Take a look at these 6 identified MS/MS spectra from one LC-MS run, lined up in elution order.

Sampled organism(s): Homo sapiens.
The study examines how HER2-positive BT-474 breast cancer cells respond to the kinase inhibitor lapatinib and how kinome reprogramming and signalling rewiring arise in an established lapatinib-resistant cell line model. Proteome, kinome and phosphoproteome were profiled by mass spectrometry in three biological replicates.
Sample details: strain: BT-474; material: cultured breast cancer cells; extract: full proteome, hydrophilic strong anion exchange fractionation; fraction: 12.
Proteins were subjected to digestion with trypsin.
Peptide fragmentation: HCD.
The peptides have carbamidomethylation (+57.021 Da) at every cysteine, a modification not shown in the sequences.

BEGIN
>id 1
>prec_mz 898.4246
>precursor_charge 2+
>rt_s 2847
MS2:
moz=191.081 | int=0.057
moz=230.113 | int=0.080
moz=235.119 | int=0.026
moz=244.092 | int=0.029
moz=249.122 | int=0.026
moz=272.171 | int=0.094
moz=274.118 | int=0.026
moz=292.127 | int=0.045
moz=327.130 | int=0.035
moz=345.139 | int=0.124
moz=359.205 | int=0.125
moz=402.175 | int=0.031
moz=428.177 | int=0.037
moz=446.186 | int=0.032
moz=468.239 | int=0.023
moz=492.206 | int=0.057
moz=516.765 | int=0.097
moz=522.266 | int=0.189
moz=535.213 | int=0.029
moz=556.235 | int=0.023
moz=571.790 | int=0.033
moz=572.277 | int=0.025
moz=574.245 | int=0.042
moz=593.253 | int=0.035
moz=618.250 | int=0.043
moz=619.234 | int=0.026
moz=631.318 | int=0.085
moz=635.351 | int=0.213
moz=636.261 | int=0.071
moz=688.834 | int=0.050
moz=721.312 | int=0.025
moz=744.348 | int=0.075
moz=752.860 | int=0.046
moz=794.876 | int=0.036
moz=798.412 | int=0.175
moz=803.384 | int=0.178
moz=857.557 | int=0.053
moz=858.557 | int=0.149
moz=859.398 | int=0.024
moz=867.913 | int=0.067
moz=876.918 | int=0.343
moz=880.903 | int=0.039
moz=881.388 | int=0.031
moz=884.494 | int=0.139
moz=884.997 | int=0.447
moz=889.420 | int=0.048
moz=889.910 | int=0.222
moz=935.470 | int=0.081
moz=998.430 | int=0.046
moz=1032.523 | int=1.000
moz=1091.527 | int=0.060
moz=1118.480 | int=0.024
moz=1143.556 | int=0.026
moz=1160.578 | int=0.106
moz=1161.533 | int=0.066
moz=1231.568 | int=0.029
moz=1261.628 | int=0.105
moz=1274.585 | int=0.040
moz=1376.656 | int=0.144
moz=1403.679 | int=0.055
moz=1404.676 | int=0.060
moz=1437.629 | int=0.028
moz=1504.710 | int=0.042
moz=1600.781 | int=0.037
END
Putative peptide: [Carbamyl]-FTQDTQPHYIYSPR [99%]
PTMs: carbamylation on the N-terminus
Theoretical neutral mass: 1794.8325 Da
Precursor mass error: +1.2 ppm
Protein's organism: Homo sapiens
Assigned peaks:
1032.523	y8
889.910	p-NH3^2
635.351	y5
522.266	y4
803.384	y13^2
798.412	y6
1376.656	y11
359.205	y3
345.139	int. TQD
1160.578	y9
1261.628	y10
516.765	y8^2
272.171	y2
631.318	y10^2
935.470	y7
230.113	int. TQ
744.348	y12-NH3^2
636.261	b5
191.081	b1
688.834	y11^2
889.420	p-H2O^2
752.860	y12^2
998.430	b8
292.127	b2
618.250	b5-H2O
1504.710	y12
1274.585	b10
794.876	y13-NH3^2
327.130	int. TQD-H2O
571.790	y9-H2O^2
446.186	int. TQDT
402.175	b3-H2O
535.213	b4
244.092	int. QD
1437.629	b11
1143.556	y9-NH3
274.118	b2-H2O
619.234	b5-NH3
235.119	int. PH
572.277	y9-NH3^2
468.239	y7^2

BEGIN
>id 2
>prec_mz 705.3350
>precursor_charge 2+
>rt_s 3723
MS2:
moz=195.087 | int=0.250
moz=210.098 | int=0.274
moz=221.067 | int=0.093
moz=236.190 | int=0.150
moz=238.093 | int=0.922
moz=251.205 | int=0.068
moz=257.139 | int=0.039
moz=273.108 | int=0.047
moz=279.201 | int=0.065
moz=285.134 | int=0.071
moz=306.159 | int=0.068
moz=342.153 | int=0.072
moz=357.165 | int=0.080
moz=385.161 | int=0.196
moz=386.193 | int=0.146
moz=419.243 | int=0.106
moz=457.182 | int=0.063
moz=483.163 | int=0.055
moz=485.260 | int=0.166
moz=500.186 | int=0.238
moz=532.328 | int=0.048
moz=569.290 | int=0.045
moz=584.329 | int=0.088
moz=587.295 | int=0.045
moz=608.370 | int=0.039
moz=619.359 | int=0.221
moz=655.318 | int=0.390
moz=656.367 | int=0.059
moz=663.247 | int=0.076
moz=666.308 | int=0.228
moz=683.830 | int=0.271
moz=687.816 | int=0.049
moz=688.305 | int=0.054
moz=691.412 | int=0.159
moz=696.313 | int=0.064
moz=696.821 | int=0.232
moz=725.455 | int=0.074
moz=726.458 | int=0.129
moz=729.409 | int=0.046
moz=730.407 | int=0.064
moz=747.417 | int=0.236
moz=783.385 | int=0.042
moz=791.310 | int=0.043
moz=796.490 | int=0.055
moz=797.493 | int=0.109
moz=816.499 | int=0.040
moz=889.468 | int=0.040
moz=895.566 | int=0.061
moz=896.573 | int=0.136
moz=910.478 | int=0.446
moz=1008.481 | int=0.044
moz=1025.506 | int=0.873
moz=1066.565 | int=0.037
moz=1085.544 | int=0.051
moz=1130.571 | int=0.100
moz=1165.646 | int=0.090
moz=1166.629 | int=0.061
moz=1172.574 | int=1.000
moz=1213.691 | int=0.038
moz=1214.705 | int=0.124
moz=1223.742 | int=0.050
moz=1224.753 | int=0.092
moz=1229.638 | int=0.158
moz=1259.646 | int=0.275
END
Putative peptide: [Carbamyl]-GHFDYQSLLMR [99%]
PTMs: carbamylation on the N-terminus
Theoretical neutral mass: 1408.6558 Da
Precursor mass error: -0.2 ppm
Protein's organism: Homo sapiens
Assigned peaks:
1172.574	y9
238.093	b2
1025.506	y8
910.478	y7
655.318	y10^2
210.098	a2
500.186	b4
747.417	y6
696.821	p-NH3^2
619.359	y5
385.161	b3
419.243	y3
357.165	a3
663.247	b5
285.134	int. HF
306.159	y2
532.328	y4
729.409	y6-H2O
1008.481	y8-NH3
791.310	b6
257.139	int. HF-CO

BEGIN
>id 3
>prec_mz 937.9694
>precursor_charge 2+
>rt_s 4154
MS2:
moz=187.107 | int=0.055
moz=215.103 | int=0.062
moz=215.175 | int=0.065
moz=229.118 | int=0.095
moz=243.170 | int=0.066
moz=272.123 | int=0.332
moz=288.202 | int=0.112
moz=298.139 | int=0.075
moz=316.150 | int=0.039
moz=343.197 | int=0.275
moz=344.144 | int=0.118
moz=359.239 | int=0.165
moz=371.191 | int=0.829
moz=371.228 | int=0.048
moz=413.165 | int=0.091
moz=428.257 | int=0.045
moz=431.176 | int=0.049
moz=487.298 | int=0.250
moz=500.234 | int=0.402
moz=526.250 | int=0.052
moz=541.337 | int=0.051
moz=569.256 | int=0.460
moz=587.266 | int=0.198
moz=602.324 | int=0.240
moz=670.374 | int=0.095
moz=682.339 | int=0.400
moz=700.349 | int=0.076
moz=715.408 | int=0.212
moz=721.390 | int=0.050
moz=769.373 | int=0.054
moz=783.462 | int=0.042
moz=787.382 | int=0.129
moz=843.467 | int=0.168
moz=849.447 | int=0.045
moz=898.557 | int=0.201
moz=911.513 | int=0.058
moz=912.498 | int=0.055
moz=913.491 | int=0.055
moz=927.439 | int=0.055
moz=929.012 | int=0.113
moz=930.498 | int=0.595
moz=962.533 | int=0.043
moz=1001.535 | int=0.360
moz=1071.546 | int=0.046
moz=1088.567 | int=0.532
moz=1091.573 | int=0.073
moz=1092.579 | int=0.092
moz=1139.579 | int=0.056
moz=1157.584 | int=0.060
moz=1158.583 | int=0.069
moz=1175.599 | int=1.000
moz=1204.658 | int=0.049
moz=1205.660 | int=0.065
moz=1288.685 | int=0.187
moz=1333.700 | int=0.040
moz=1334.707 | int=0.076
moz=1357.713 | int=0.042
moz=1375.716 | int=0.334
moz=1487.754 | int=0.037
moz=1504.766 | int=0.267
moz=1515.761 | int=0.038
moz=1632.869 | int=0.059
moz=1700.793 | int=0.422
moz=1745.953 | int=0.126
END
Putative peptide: [Carbamyl]-IDVESLSSASQLDQALR [99%]
PTMs: carbamylation on the N-terminus
Theoretical neutral mass: 1873.9381 Da
Precursor mass error: -7.4 ppm
Protein's organism: Homo sapiens
Assigned peaks:
1175.599	y11
371.191	b3
930.498	y8
1088.567	y10
569.256	b5-H2O
500.234	b4
682.339	b6-H2O
1001.535	y9
1375.716	y13
272.123	b2
343.197	a3
1504.766	y14
487.298	y4
602.324	y5
715.408	y6
587.266	b5
1288.685	y12
843.467	y7
359.239	y3
787.382	b7
344.144	int. DVE
288.202	y2
229.118	int. VE
700.349	b6
298.139	int. VES-H2O
1158.583	y11-NH3
215.103	int. DV
1157.584	y11-H2O
927.439	b9-H2O
187.107	int. DV-CO
769.373	b7-H2O
431.176	int. DVES
1071.546	y10-NH3
1357.713	y13-H2O
316.150	int. VES

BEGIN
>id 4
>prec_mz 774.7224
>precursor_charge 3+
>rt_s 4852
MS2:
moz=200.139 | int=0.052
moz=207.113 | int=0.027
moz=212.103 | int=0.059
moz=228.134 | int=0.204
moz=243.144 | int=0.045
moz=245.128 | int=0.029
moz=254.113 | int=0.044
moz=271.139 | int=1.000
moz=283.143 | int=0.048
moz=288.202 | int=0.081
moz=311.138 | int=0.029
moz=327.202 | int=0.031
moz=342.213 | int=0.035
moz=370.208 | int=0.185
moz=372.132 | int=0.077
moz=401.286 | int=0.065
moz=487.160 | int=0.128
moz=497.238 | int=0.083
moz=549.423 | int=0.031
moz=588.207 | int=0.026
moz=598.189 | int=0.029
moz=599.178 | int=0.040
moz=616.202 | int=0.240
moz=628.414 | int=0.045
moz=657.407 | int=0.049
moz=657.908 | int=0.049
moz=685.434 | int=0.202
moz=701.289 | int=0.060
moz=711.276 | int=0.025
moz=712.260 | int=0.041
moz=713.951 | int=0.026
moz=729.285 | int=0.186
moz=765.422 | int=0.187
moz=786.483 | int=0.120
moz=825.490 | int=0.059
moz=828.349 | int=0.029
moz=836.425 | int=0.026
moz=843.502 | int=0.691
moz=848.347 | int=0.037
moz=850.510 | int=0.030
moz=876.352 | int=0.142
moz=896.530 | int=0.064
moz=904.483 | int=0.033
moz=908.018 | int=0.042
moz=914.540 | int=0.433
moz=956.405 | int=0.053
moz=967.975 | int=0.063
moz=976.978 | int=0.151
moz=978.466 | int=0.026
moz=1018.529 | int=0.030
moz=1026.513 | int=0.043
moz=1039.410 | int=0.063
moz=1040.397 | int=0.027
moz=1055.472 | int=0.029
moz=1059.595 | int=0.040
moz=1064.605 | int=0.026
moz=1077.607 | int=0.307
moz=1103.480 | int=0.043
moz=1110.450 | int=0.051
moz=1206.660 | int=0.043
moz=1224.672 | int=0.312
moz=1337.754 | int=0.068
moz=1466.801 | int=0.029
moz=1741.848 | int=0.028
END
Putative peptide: [Carbamyl]-VQVPNCDEIFYAGTGNLLLR [99%]
PTMs: carbamylation on the N-terminus
Theoretical neutral mass: 2321.1474 Da
Precursor mass error: -0.9 ppm
Protein's organism: Homo sapiens
Assigned peaks:
271.139	b2
843.502	y8
914.540	y9
1224.672	y11
1077.607	y10
616.202	int. PNCDE
228.134	int. QV
685.434	y6
729.285	int. PNCDEI
370.208	b3
976.978	y17^2
487.160	int. PNCD
786.483	y7
288.202	y2
372.132	int. PNC
1337.754	y12
401.286	y3
896.530	y9-H2O
967.975	y17-H2O^2
825.490	y8-H2O
212.103	int. PN
200.139	int. QV-CO
283.143	int. FY-CO
243.144	a2
628.414	y5
254.113	b2-NH3
1206.660	y11-H2O
1026.513	y18^2
1059.595	y10-H2O
342.213	a3
311.138	int. FY
1466.801	y13
1741.848	y15

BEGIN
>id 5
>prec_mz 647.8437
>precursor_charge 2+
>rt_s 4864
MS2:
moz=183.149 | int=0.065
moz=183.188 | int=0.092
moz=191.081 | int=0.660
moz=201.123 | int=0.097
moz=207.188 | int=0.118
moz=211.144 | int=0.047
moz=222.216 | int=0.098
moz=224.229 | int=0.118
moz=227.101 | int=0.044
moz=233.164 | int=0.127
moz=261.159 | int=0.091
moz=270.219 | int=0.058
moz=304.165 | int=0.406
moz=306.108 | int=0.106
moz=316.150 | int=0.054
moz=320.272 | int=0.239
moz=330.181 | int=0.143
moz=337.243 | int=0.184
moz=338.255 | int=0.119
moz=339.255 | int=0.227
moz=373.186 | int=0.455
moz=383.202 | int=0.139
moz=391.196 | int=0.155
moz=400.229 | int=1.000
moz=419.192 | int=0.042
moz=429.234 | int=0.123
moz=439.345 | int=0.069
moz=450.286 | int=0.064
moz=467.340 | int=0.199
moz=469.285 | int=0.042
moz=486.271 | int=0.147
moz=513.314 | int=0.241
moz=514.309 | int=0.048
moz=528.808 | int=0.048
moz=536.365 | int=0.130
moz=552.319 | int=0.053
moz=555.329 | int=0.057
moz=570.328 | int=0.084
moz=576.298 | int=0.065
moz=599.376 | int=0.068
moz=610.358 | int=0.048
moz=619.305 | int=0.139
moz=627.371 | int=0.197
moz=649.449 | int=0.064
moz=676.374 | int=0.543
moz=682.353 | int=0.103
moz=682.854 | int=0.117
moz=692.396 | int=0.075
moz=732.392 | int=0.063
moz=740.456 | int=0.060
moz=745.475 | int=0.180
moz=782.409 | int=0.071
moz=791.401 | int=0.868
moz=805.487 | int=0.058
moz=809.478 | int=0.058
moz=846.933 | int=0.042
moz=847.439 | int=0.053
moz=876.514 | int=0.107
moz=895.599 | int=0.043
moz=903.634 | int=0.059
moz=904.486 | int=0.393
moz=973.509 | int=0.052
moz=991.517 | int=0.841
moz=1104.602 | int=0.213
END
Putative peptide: [Carbamyl]-FLSLDYIPQR [99%]
PTMs: carbamylation on the N-terminus
Theoretical neutral mass: 1293.6717 Da
Precursor mass error: +0.9 ppm
Protein's organism: Homo sapiens
Assigned peaks:
400.229	y3
791.401	y6
991.517	y8
191.081	b1
676.374	y5
373.186	b3-H2O
304.165	b2
904.486	y7
513.314	y4
1104.602	y9
391.196	b3
486.271	b4-H2O
330.181	y5-NH3^2
619.305	b5
383.202	y3-NH3
429.234	int. LSLD
201.123	int. LS
183.149	int. IP-CO
316.150	int. SLD
973.509	y8-H2O
211.144	int. IP

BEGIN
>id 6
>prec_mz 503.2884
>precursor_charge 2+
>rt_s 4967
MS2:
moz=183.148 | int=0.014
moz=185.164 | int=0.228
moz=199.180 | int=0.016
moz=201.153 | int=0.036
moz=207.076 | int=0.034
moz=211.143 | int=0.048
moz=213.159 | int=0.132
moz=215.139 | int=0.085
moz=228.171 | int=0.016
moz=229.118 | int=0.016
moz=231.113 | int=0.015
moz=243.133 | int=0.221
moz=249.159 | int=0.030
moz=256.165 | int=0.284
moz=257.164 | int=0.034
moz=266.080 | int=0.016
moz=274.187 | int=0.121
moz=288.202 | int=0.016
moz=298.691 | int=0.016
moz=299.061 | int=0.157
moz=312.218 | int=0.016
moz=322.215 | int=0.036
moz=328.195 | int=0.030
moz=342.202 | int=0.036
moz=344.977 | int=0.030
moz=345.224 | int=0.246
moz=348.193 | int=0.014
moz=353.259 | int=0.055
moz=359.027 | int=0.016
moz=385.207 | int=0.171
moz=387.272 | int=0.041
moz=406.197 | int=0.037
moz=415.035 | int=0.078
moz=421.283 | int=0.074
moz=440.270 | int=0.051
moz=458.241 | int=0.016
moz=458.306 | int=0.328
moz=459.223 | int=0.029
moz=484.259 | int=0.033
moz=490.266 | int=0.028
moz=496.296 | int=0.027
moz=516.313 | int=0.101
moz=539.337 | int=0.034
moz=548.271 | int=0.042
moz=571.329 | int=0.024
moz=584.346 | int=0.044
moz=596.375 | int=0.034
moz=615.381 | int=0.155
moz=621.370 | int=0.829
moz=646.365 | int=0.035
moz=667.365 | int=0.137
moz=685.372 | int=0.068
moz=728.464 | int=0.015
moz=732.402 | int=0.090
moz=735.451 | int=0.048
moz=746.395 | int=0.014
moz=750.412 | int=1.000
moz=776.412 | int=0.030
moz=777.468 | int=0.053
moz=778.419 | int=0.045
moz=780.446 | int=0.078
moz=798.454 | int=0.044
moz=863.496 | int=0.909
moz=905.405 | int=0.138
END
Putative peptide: [Carbamyl]-VLEYLAVR [99%]
PTMs: carbamylation on the N-terminus
Theoretical neutral mass: 1004.5655 Da
Precursor mass error: -3.2 ppm
Protein's organism: Homo sapiens
Assigned peaks:
750.412	y6
863.496	y7
621.370	y5
458.306	y4
256.165	b2
345.224	y3
243.133	int. LE
385.207	b3
274.187	y2
215.139	int. LE-CO
548.271	b4
406.197	int. LEY
328.195	y3-NH3
228.171	a2
348.193	int. YLA